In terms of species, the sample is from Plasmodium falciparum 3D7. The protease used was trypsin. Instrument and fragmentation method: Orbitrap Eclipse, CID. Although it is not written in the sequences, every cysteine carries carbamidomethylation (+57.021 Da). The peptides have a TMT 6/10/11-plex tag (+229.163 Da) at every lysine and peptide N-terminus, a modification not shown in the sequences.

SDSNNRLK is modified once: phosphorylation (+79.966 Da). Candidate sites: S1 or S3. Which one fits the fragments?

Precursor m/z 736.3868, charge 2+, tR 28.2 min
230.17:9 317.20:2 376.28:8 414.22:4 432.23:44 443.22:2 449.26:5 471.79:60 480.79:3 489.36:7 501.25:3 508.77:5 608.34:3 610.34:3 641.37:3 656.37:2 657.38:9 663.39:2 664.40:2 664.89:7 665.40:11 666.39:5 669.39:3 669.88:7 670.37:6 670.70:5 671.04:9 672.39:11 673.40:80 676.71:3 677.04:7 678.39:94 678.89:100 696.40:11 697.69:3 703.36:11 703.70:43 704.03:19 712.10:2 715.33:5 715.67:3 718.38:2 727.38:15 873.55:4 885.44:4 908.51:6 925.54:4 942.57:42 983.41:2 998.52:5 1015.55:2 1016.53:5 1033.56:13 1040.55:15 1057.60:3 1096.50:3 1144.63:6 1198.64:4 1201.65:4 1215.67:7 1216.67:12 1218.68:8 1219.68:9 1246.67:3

The site is S3, and the peptide is written SDS[+79.9663]NNRLK. It is S3, and not S1, that fits b1 at 317.20, b2 at 432.23 and y6 at 1040.55.

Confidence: near certain, 99%
Ion assignments: 230.17 cleaved tag, 317.20 b1, 376.28 y1, 414.22 b2-H2O, 432.23 b2, 443.22 b6-H3PO4 2+, 471.79 y6-H3PO4 2+, 489.36 y2, 501.25 b3-H3PO4, 727.38 parent-H2O 2+, 873.55 y5, 885.44 b6-H3PO4, 942.57 y6-H3PO4, 983.41 b6, 998.52 b7-H3PO4, 1040.55 y6, 1057.60 y7-H3PO4, 1096.50 b7